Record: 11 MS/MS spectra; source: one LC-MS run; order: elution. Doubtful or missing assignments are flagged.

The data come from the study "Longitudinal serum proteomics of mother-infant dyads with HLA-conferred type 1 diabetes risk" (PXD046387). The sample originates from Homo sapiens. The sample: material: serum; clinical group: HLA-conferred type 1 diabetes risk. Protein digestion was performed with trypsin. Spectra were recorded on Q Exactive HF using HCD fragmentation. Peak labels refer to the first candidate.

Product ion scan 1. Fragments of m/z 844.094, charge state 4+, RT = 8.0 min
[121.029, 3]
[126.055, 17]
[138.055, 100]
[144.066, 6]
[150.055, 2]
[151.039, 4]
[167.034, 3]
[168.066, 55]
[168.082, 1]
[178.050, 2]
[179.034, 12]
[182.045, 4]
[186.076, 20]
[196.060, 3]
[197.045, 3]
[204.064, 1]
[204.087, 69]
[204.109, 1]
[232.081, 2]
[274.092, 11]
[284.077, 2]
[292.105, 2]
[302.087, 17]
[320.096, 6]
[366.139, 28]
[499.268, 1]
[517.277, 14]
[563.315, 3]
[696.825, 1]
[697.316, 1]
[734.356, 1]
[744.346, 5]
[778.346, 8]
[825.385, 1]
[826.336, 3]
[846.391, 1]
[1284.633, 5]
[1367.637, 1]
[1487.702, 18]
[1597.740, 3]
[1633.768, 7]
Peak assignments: no assignments
Sequence: no reliable match
Observed mass: 3372.347 Da

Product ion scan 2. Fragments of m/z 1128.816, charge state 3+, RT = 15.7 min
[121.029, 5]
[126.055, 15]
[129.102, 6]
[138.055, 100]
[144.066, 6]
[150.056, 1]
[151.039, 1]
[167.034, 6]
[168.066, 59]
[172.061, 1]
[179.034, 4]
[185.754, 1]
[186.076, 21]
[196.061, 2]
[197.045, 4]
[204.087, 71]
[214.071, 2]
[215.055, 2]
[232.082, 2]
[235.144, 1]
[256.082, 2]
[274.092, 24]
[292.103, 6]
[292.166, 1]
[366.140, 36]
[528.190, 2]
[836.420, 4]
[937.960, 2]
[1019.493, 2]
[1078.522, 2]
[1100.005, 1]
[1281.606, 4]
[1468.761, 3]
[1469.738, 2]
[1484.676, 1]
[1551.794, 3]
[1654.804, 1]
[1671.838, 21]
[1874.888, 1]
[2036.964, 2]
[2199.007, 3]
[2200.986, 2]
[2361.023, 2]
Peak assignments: no assignments
Sequence: not identified
Observed mass: 3383.426 Da

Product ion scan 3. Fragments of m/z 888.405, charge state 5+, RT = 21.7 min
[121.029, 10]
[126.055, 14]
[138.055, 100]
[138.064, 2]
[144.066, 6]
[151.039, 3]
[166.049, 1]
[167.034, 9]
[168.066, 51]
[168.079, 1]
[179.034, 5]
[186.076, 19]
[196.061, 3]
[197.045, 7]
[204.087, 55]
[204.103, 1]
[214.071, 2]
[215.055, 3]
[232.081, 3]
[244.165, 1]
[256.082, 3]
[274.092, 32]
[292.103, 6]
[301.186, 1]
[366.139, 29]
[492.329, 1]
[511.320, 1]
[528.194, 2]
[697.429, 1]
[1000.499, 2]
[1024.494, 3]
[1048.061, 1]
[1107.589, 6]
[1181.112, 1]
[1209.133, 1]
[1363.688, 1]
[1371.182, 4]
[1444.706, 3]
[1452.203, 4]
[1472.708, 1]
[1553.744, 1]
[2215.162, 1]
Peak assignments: 138.06 is HexNAc fragment oxonium | 144.07 is HexNAc fragment oxonium | 168.07 is HexNAc-2H2O oxonium | 186.08 is HexNAc-H2O oxonium | 204.09 is HexNAc oxonium | 244.17 is y2 | 366.14 is HexHexNAc oxonium | 492.33 is b4 | 511.32 is y5 | 528.19 is Hex2HexNAc oxonium | 697.43 is y7 | 1107.59 is Y1^2 | 1209.13 is Y2^2 | 1371.18 is Y4^2 | 1452.20 is Y5^2
Sequence: KLHINHNNLTESVGPLPK plus an N-glycan near 2426 Da; its composition is open, taking the precursor as the M+1 isotope peak, 90%
Observed mass: 4436.989 Da

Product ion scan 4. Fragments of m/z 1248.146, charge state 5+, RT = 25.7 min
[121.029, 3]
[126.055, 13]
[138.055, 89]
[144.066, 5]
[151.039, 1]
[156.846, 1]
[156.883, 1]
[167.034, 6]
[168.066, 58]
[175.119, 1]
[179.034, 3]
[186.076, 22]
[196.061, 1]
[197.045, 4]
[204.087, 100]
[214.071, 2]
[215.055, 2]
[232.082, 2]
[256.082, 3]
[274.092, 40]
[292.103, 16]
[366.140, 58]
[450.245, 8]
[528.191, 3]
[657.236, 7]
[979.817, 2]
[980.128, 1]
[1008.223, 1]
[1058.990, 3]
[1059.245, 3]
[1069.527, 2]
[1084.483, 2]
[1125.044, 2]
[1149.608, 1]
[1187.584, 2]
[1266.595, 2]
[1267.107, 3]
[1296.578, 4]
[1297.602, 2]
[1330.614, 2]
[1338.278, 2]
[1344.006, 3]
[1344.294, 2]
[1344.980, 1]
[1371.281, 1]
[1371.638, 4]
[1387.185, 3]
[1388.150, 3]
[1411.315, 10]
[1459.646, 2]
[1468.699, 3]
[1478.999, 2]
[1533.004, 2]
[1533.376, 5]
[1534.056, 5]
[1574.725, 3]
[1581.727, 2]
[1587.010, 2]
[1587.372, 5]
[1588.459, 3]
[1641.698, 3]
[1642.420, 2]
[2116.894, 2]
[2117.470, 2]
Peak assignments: 138.06 is HexNAc fragment oxonium | 144.07 is HexNAc fragment oxonium | 168.07 is HexNAc-2H2O oxonium | 175.12 is y1 | 186.08 is HexNAc-H2O oxonium | 204.09 is HexNAc oxonium | 274.09 is NeuAc-H2O oxonium | 292.10 is NeuAc oxonium | 366.14 is HexHexNAc oxonium | 450.25 is y3 | 528.19 is Hex2HexNAc oxonium | 657.24 is HexHexNAcNeuAc oxonium | 1125.04 is b19-NH3^2 | 1187.58 is b10 | 1266.60 is b21^2 | 1267.11 is b21^2+i | 1330.61 is b23^2 | 1387.19 is b24^2 | 1411.32 is Y1^3 | 1468.70 is b13 | 1479.00 is Y2^3 | 1574.73 is b27^2
Sequence: NLASRPYTFHSHGITYYKEHEGAIYPDNTTDFQR plus an N-glycan near 2206 Da; its composition is open, taking the precursor as the M+2 isotope peak, 90%
Observed mass: 6235.694 Da

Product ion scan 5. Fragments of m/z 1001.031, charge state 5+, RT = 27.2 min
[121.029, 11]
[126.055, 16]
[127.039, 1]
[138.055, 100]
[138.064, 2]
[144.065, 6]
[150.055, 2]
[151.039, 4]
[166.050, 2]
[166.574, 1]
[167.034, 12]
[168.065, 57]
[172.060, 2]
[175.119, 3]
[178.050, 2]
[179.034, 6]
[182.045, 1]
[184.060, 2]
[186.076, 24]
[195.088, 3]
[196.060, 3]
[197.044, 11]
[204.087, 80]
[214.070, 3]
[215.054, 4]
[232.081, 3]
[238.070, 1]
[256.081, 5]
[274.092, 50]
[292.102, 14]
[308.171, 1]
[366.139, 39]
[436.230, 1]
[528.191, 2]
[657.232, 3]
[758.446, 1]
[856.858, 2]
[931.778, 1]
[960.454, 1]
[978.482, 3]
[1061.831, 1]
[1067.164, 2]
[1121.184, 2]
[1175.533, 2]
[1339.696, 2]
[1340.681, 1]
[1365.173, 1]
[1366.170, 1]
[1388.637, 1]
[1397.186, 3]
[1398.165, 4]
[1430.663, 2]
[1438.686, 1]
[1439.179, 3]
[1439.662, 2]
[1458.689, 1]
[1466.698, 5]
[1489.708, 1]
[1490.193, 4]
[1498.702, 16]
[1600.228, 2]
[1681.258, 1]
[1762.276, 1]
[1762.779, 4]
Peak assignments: 138.06 is HexNAc fragment oxonium | 144.07 is HexNAc fragment oxonium | 168.07 is HexNAc-2H2O oxonium | 175.12 is y1 | 186.08 is HexNAc-H2O oxonium | 195.09 is b2 | 204.09 is HexNAc oxonium | 274.09 is NeuAc-H2O oxonium | 292.10 is NeuAc oxonium | 308.17 is b3 | 366.14 is HexHexNAc oxonium | 436.23 is b4 | 528.19 is Hex2HexNAc oxonium | 657.23 is HexHexNAcNeuAc oxonium | 758.45 is y6 | 1067.16 is Y2^3 | 1121.18 is Y3^3 | 1339.70 is y11 | 1397.19 is Y0^2
Sequence: HGIQYFNNNTQHSSLFM(ox)LNEVKR carrying about 2206 Da of N-glycan of unsettled composition, taking the precursor as the M+2 isotope peak, 90%
Observed mass: 5000.119 Da

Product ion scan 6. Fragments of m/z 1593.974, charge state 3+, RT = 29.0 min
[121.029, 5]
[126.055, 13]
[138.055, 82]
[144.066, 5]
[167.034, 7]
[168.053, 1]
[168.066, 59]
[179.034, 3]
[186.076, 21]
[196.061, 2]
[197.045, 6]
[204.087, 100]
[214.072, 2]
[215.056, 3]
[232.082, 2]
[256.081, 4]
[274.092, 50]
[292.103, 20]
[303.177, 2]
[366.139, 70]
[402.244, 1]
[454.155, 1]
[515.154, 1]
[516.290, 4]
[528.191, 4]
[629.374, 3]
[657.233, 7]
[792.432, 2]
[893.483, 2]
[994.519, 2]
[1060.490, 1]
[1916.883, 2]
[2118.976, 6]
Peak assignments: no assignments
Sequence: none found
Observed mass: 4778.900 Da

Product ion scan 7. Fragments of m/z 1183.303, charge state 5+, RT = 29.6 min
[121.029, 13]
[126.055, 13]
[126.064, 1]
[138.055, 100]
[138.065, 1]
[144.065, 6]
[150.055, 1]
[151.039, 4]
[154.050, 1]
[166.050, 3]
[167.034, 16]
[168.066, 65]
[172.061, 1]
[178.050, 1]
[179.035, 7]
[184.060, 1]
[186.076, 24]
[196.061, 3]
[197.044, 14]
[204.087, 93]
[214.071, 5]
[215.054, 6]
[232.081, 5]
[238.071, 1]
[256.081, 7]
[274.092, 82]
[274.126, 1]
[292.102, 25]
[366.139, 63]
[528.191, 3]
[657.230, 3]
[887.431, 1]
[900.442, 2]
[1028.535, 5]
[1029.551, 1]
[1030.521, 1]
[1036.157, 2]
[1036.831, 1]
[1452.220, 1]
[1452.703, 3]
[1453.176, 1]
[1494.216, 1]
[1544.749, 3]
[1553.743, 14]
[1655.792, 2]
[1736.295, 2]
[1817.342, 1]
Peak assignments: no assignments
Sequence: no peptide assigned
Observed mass: 5911.479 Da

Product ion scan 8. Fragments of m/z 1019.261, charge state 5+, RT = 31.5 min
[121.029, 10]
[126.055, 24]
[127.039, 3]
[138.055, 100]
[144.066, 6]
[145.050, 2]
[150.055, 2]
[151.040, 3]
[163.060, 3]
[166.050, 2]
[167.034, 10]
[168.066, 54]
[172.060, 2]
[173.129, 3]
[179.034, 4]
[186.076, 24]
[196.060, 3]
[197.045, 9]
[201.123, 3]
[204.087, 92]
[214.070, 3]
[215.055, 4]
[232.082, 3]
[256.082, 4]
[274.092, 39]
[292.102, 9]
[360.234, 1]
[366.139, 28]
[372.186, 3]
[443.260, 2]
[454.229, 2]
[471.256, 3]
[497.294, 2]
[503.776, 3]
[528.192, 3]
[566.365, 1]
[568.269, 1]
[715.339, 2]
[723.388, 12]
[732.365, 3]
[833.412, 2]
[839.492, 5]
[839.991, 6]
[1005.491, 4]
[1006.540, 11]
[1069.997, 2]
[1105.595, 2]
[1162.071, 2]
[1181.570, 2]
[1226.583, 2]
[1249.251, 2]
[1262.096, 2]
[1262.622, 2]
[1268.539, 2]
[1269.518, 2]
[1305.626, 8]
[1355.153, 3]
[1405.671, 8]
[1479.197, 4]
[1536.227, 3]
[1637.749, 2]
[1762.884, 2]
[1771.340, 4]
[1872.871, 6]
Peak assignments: 138.06 is HexNAc fragment oxonium | 144.07 is HexNAc fragment oxonium | 168.07 is HexNAc-2H2O oxonium | 173.13 is a2 | 186.08 is HexNAc-H2O oxonium | 201.12 is b2 | 204.09 is HexNAc oxonium | 274.09 is NeuAc-H2O oxonium | 292.10 is NeuAc oxonium | 360.23 is y3 | 366.14 is HexHexNAc oxonium | 372.19 is b4 | 443.26 is a5 | 454.23 is b5-NH3 | 471.26 is b5 | 497.29 is y4 | 503.78 is y9^2 | 528.19 is Hex2HexNAc oxonium | 568.27 is b6-NH3 | 715.34 is b7-NH3 | 723.39 is y6 | 732.37 is b7 | 833.41 is b8 | 1005.49 is y18^2 | 1006.54 is y9 | 1070.00 is y19^2 | 1105.60 is y10 | 1162.07 is y21^2 | 1226.58 is y22^2 | 1262.10 is y23^2 | 1305.63 is y24^2 | 1355.15 is y25^2 | 1405.67 is y26^2 | 1479.20 is y27^2 | 1536.23 is y28^2 | 1771.34 is Y0^2 | 1872.87 is Y1^2
Sequence: SLGNVN(HexNAc3Hex4NeuAc1)FTVSAEALESQELC(cam)GTEVPSVPEHGRK with an M+2 precursor, 90%
Formula: C209H337N47O97S
Intensity explained: 80%
Bond coverage: 17 of 32
Observed mass: 5091.269 Da (M+2 peak)
Residues the ladder does not order: S1-L2, G3-N4, A13-L14, S16-E23, P25-V27, P28-E29, G31-K33

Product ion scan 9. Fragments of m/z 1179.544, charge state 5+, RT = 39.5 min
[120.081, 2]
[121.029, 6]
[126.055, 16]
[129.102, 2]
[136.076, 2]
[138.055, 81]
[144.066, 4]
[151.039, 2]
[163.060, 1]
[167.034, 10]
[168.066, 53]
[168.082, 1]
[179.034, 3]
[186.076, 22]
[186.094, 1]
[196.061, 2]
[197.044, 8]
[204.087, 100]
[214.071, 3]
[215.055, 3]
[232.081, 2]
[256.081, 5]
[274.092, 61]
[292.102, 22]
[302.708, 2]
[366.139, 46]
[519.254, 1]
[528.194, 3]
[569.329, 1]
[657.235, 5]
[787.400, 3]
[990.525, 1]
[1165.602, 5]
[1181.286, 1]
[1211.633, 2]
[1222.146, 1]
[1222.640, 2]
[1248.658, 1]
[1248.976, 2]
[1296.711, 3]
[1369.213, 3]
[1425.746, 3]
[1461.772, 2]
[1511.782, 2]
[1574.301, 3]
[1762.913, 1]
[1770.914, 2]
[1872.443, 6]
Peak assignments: no assignments
Sequence: unknown
Observed mass: 5892.684 Da

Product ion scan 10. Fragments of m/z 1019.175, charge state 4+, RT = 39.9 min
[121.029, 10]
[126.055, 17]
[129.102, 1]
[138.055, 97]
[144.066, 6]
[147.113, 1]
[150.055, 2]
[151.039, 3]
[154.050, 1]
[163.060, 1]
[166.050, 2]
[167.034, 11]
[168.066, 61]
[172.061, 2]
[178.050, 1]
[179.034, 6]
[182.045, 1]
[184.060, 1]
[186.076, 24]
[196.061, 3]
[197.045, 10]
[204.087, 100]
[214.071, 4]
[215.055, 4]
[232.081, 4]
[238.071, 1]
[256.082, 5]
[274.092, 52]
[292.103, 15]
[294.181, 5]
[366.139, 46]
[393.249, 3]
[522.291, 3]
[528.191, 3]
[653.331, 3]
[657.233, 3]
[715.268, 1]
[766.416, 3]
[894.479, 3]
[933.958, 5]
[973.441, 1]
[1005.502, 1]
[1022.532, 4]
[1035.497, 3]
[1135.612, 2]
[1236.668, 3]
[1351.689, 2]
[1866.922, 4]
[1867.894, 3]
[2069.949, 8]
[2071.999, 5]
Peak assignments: 129.10 is y1-H2O | 138.06 is HexNAc fragment oxonium | 144.07 is HexNAc fragment oxonium | 147.11 is y1 | 168.07 is HexNAc-2H2O oxonium | 186.08 is HexNAc-H2O oxonium | 204.09 is HexNAc oxonium | 274.09 is NeuAc-H2O oxonium | 292.10 is NeuAc oxonium | 294.18 is y2 | 366.14 is HexHexNAc oxonium | 393.25 is y3 | 522.29 is y4 | 528.19 is Hex2HexNAc oxonium | 653.33 is y5 | 657.23 is HexHexNAcNeuAc oxonium | 715.27 is b7-NH3 | 766.42 is y6 | 894.48 is y7 | 933.96 is Y0^2 | 973.44 is b9 | 1005.50 is y8-NH3 | 1022.53 is y8 | 1035.50 is Y1^2 | 1135.61 is y9 | 1236.67 is y10 | 1351.69 is y11 | 1866.92 is Y0
Sequence: LGAC(cam)N(HexNAc4Hex5NeuAc2)DTLQQLMEVFK with an M+2 precursor, 90%
Formula: C164H267N27O87S2
Intensity explained: 81%
Bond coverage: 11 of 15
Observed mass: 4072.671 Da (M+2 peak)
Residues the ladder does not order: L1-N5

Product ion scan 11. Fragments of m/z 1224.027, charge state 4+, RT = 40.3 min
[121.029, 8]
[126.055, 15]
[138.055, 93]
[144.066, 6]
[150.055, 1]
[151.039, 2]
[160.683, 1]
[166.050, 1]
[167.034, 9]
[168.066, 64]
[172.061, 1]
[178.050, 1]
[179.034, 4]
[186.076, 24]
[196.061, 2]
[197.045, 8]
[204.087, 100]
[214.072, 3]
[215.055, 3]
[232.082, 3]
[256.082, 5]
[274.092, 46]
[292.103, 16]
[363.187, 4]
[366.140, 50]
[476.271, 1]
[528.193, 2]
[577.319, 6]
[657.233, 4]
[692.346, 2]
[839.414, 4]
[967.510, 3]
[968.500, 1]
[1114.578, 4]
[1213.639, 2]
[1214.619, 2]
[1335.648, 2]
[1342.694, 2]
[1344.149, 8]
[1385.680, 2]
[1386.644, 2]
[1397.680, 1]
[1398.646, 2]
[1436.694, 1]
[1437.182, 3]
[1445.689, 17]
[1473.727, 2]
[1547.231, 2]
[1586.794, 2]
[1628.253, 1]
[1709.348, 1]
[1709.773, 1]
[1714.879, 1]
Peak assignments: 138.06 is HexNAc fragment oxonium | 144.07 is HexNAc fragment oxonium | 168.07 is HexNAc-2H2O oxonium | 186.08 is HexNAc-H2O oxonium | 204.09 is HexNAc oxonium | 274.09 is NeuAc-H2O oxonium | 292.10 is NeuAc oxonium | 363.19 is y3 | 366.14 is HexHexNAc oxonium | 476.27 is y4 | 528.19 is Hex2HexNAc oxonium | 577.32 is y5 | 657.23 is HexHexNAcNeuAc oxonium | 692.35 is y6 | 839.41 is y7 | 967.51 is y8 | 1114.58 is y9 | 1213.64 is y10 | 1342.69 is y11 | 1344.15 is Y0^2 | 1445.69 is Y1^2 | 1473.73 is y12 | 1547.23 is Y2^2 | 1628.25 is Y3^2 | 1714.88 is y14
Sequence: LGAC(cam)N(HexNAc4Hex5NeuAc2)DTLQQLMEVFKFDTISEK with an M+1 precursor, 90%
Formula: C201H323N35O100S2
Intensity explained: 84%
Bond coverage: 11 of 22
Observed mass: 4892.079 Da (M+1 peak)
Residues the ladder does not order: L1-Q9, Q10-L11, S21-K23